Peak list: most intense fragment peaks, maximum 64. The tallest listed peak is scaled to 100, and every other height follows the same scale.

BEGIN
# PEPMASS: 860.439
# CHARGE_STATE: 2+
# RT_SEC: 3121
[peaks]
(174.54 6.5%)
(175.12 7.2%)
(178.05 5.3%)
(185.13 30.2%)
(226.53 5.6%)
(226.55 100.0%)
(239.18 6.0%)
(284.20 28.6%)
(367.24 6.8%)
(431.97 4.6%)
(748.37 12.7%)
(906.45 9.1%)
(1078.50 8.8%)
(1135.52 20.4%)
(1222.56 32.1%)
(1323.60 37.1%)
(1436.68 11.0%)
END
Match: IAVLTSGGDSAGMNAVTR 99%
Mods: none; Intensity explained: 59%; Bonds covered: 9 of 17; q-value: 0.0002; Protein: ATP-dependent 6-phosphofructokinase (FOMPIDRAFT_1026181, S8DTB5); Position in protein: 15-32; Precursor neutral mass: 1718.863 Da; Order not fixed by the main ion series: I1-A2, G8-D9, S10-A11, G12-T17
Annotated peaks:
1323.60	y14
1222.56	y13
185.13	b2
284.20	b3
1135.52	y12
748.37	y7
1436.68	y15
906.45	y9
1078.50	y11
175.12	y1

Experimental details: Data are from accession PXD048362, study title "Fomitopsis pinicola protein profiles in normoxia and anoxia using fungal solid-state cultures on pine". Source species: Fomitopsis pinicola. For digestion, trypsin was used. Recorded on Orbitrap Exploris 480.